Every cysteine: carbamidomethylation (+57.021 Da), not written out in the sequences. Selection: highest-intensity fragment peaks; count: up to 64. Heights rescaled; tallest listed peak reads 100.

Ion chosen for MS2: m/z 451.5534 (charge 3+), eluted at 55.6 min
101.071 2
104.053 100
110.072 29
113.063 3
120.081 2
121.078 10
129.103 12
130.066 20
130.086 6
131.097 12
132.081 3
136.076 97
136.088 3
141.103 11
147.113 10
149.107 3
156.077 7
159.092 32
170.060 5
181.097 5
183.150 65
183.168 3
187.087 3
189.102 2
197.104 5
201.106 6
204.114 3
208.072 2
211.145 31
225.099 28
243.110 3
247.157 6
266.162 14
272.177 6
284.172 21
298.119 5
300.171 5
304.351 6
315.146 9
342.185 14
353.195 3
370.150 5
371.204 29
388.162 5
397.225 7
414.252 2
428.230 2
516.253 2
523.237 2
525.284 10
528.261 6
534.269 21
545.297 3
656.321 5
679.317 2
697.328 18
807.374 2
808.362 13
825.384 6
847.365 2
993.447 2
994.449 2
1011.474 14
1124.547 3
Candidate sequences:
1) MPLWQYYSHK - 0.99
Elemental formula: C65H89N15O15S
Calculated monoisotopic mass: 1351.6383 Da
Precursor mass error: +0.0 ppm
Matched intensity: 84%
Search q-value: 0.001
Precursor neutral mass: 1351.638 Da
Residues whose order the peaks leave open: M1-P2
Fragment matches: imm. M = 104.053, imm. Y = 136.076, internal PL-CO = 183.150, imm. W = 159.092, internal PL = 211.145, imm. H = 110.072, y3 = 371.204, internal SH = 225.099, y2 = 284.172, y4 = 534.269, y5 = 697.328, b3 = 342.185, y2-H2O = 266.162, y7 = 1011.474, y6-NH3 = 808.362, y1-H2O = 129.103, internal PLWQ = 525.284, y1 = 147.113, internal WQ = 315.146, internal PLW = 397.225, y6 = 825.384, y1-NH3 = 130.086, a2 = 201.106, internal LW-CO = 272.177, b4 = 528.261, internal LW = 300.171, internal SH-CO = 197.104, internal YSH-H2O = 370.150, internal YSH = 388.162, b5 = 656.321, y3-H2O = 353.195, y8 = 1124.547, imm. Q = 101.071, y5-H2O = 679.317, y7-NH3 = 994.449, y7-H2O = 993.447, y6-H2O = 807.374, internal LWQ = 428.230, y4-H2O = 516.253

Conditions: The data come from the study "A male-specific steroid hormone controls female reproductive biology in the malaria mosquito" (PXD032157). Sample species: Anopheles gambiae str. PEST. The peptides come from proteins digested with trypsin. The measurements used Q Exactive HF as the mass spectrometer and HCD for fragmentation.